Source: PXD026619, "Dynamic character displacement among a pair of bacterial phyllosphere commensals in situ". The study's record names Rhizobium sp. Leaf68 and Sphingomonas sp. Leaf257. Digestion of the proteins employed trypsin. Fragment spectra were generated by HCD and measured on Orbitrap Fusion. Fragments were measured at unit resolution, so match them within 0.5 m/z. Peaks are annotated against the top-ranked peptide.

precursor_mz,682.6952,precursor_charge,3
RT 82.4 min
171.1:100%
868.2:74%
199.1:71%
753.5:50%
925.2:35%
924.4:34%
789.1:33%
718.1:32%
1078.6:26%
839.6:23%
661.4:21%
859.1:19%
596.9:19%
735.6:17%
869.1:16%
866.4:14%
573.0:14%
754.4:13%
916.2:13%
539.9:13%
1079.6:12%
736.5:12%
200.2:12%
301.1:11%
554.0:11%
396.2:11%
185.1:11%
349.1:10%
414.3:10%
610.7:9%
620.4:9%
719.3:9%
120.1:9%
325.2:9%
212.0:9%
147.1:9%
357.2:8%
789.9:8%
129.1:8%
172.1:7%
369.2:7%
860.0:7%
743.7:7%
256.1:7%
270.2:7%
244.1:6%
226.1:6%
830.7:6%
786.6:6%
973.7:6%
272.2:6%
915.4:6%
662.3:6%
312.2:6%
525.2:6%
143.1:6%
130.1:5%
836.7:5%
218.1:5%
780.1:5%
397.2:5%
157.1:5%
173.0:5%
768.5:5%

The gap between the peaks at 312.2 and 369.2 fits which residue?
The gap equals 57.0 and corresponds to glycine (G), which has a residue mass of 57.0.

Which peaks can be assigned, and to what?
147.1 (y1), 218.1 (y2), 349.1 (y3), 620.4 (y5), 866.4 (y7), 1078.6 (y9), 539.9 (y9++), 596.9 (y10++), 661.4 (y11++), 718.1 (y12++), 753.5 (y13++), 789.1 (y14++), 839.6 (y15++), 868.2 (y16++), 924.4 (y17++), 199.1 (b2), 312.2 (b3), 369.2 (b4), 185.1 (b4++), 129.1 (y1-H2O), 859.1 (y16-H2O++), 171.1 (a2), 120.1 (imm F), 1079.6 (y9 isotope)

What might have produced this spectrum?
VVIGTAALENPDFVRDMAK (confidence 0.99)